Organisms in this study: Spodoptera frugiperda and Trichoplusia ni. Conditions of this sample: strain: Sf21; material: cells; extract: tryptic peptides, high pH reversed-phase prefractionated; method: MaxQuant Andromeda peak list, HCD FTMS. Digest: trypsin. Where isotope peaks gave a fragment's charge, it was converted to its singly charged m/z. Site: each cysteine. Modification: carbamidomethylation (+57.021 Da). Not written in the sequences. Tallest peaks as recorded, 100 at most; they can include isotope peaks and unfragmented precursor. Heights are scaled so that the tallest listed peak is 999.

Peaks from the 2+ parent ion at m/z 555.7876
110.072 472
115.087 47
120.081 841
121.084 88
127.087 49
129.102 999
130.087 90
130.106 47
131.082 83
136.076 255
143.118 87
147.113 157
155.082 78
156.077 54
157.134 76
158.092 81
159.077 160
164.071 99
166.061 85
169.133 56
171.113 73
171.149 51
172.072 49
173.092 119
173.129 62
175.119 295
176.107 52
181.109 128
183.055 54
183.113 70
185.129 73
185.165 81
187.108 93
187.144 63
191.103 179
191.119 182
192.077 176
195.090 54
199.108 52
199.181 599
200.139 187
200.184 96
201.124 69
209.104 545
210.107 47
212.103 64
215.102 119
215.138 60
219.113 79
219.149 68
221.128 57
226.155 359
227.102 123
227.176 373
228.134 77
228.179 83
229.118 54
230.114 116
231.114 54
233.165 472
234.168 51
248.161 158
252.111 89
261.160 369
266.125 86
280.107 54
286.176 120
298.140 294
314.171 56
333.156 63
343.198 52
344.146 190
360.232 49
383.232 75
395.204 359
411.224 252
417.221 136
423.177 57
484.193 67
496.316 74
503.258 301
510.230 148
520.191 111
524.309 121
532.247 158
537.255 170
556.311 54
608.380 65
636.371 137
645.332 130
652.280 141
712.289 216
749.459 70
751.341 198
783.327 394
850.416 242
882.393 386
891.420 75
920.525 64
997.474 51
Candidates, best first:
#1 IFVVDSSDTK (very strong)
Modifications: none; Calculated monoisotopic mass: 1109.5605 Da; Error: +0.2 ppm; Explained intensity: 27%; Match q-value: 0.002; From protein: ADP-ribosylation factor (LOC118271968, A0A2H1VE15); Residues: 89-98; Organism: Spodoptera frugiperda; Residues the ladder does not order: S6-D8
Ion assignments:
129.102 → y1-H2O
120.081 → F immonium
233.165 → a2
261.160 → b2
850.416 → y8
751.341 → y7
537.255 → y5
248.161 → y2
147.113 → y1
652.280 → y6
130.087 → y1-NH3
121.084 → F immonium isotope
234.168 → a2 isotope
997.474 → y9
360.232 → b3
130.106 → y1-H2O isotope